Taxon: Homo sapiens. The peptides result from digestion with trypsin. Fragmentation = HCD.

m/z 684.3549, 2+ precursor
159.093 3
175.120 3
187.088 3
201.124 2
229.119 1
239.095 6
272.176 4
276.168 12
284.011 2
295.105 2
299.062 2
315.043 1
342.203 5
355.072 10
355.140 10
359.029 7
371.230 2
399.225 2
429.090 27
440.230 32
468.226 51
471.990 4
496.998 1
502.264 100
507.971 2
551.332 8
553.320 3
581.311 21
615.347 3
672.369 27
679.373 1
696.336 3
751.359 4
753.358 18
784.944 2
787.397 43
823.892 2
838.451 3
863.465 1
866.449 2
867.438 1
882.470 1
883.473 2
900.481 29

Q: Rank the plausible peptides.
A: (-17.03)-QGWILDGIPETR (0.99)

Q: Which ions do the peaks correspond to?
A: {"y4": 502.26, "b4": 468.23, "y7": 787.40, "a4": 440.23, "y8": 900.48, "y6": 672.37, "b5": 581.31, "b7": 753.36, "y2": 276.17, "b3": 355.14, "int. ILD": 342.20, "y5": 615.35, "b6": 696.34, "a8": 838.45, "imm(W)": 159.09, "y1": 175.12, "int. LD-CO": 201.12, "b8": 866.45, "int. ILDG": 399.23, "int. LD": 229.12, "y8-H2O": 882.47}

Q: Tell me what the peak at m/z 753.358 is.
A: m/z 753.358 represents b7, namely the first 7 residues (QGWILDG), charge 1+.

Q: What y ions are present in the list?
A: y1, y2, y4, y5, y6, y7 and y8.

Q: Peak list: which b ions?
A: b3, b4, b5, b6, b7 and b8.